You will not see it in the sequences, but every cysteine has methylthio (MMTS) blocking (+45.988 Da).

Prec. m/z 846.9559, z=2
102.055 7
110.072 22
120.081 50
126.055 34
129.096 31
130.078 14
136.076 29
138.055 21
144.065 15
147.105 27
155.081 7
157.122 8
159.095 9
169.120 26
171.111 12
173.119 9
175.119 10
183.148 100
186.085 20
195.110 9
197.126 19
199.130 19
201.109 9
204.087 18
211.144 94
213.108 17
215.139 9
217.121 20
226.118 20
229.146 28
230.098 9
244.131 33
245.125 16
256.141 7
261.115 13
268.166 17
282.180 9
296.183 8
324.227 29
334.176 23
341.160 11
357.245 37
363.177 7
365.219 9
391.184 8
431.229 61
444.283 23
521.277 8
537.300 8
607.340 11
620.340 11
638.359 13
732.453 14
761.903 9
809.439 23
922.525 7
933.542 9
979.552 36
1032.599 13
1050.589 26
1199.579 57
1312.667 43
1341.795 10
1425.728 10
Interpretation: VAPLLCAGITTYSPLK - 99%
PTMs: only the fixed ones | Calculated mass: 1691.8990 Da | Error: -1.1 ppm | Share of listed intensity explained: 28% | Cleavages seen: 11 of 15 | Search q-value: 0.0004
Fragment ions:
  136.08 immonium Y
  171.11 b2
  268.17 b3
  282.18 internal APL
  324.23 internal PLL
  357.25 y3
  444.28 y4
  607.34 y5
  761.90 y14^2
  809.44 y7
  922.53 y8
  979.55 y9
  1050.59 y10
  1199.58 y11
  1312.67 y12
  1425.73 y13

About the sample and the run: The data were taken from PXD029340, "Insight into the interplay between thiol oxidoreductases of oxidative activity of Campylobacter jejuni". The sample originates from Campylobacter jejuni subsp. jejuni 81116. Recorded for this sample: strain: 81116; genome: CP000814; material: cells; extract: periplasmic proteins (osmotic shock, TCA precipitation); medium: BHI with 5% fetal bovine serum; time: 16-18 h; setting: microaerobic, 37 °C. The digestion used trypsin. Instrument used: Q Exactive.